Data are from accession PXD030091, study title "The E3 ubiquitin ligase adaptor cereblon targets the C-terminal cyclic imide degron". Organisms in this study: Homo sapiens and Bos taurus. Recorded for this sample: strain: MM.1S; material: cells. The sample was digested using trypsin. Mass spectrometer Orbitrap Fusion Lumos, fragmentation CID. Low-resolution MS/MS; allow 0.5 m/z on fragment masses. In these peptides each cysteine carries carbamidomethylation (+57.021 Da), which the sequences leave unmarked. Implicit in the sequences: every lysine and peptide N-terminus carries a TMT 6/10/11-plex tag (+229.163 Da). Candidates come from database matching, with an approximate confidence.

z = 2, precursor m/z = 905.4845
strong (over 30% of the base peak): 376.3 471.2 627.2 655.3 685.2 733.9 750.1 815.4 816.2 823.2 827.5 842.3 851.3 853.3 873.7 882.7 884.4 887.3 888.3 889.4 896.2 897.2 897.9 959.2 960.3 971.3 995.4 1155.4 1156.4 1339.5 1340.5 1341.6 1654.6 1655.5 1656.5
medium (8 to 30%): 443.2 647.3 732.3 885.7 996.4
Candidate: GPSPSPVGSPASVAQSR
Probability correct: 90%
Modified residues: only the fixed ones
Chemical formula: C74[13C]4H129N22[15N]O26
Calculated monoisotopic mass: 1808.9584 Da
Explained intensity: 33%
Bonds covered: 5 of 16
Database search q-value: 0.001
Order not fixed by the main ion series: G1-S3, P4-S5, P6-V7, G8-S9, P10-A11, S12-R17
Peaks accounted for:
443.2	a3
471.2	b3
647.3	y6
655.3	b5
815.4	y8
851.3	b7
896.2	prec-H2O 2+
959.2	y10
960.3	y10 iso1
995.4	b9
996.4	b9 iso1
1155.4	y12
1339.5	y14